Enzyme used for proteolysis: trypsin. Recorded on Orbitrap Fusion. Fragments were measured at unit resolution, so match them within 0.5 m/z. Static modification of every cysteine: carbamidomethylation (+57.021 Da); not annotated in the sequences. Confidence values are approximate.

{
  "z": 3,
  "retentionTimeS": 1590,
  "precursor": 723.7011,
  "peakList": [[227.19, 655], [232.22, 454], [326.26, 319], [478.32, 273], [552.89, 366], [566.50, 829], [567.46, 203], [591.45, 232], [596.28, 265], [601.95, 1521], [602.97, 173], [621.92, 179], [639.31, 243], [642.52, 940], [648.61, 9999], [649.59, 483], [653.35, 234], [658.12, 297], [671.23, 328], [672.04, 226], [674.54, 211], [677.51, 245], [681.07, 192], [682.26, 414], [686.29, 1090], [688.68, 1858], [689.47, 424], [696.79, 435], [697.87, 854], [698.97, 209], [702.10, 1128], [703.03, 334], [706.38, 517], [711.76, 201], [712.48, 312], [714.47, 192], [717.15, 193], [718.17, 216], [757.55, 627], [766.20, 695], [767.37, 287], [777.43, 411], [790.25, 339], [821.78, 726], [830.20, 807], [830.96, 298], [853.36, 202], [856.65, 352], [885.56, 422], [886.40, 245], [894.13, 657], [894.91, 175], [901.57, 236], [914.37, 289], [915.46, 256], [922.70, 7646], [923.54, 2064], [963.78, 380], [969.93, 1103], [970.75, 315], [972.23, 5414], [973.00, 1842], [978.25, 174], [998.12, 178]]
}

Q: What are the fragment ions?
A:
232.22,y2 +GR
478.32,y4 +MD
777.43,y7 +SVI
914.37,y8 +H
566.50,y10 2+ +GC
601.95,y11 2+ +A
702.10,y13 2+ +SI
830.20,y15 2+ +QQ
894.13,y16 2+ +Q
922.70,y17 2+ +G
972.23,y18 2+ +V
648.61,y18 3+
686.29,y19 3+ +L
227.19,b2 +LL
326.26,b3 +V
639.31,b6 +GQQ
969.93,b18 2+
642.52,y18-H2O 3+
688.68,b13-NH3 2+

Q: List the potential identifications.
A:
1. LLVGQQQSIAGCHSVIMDGR (prob. 0.99)

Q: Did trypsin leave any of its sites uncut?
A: Zero missed sites.

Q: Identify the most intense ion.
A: That's y18 3+ at m/z 648.61, in other words the last 18 residues (VGQQQSIAGCHSVIMDGR), charge 3+.